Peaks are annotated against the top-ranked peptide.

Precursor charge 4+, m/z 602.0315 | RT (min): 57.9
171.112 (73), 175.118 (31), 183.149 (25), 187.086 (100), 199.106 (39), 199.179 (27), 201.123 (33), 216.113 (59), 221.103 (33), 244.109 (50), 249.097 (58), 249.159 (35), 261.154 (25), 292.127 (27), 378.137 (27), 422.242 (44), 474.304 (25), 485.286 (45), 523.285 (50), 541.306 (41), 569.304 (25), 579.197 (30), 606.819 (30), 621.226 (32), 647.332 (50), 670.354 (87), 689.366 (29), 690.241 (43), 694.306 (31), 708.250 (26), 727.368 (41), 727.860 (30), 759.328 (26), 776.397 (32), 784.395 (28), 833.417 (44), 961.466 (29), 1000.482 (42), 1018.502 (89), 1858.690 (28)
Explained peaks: 261.154 y2, 647.332 y5, 1018.502 y8, 727.368 y12(2+), 249.097 b2, 378.137 b3, 621.226 b5, 708.250 b6, 694.306 b12(2+), 1000.482 y8-H2O, 690.241 b6-H2O, 221.103 a2
Likeliest peptide: (pyro)-QHEDQSMIGHLQEELEEKNK - 90%
PTMs: cyclisation to pyroglutamate on the N-terminus
Molecular formula: C100H157N29O38S
Calculated mass: 2404.0965 Da
Precursor error: +0.2 ppm
Backbone bonds with an ion: 8 of 19
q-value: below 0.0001
Source protein: Golgin subfamily A member 4 (GOLGA4, Q13439)
Protein positions: 1787-1806
Observed mass: 2404.097 Da

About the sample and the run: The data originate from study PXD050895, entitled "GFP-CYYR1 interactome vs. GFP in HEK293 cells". The sample was taken from Homo sapiens. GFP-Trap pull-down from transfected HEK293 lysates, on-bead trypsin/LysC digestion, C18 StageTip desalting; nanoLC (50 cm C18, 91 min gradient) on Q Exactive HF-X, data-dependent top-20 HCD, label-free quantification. Recorded for this sample: strain: HEK293; material: cell lysate; extract: GFP-Trap affinity pull-down. Protein cleavage by trypsin. Fragmentation was carried out by HCD, with Q Exactive HF-X as the instrument.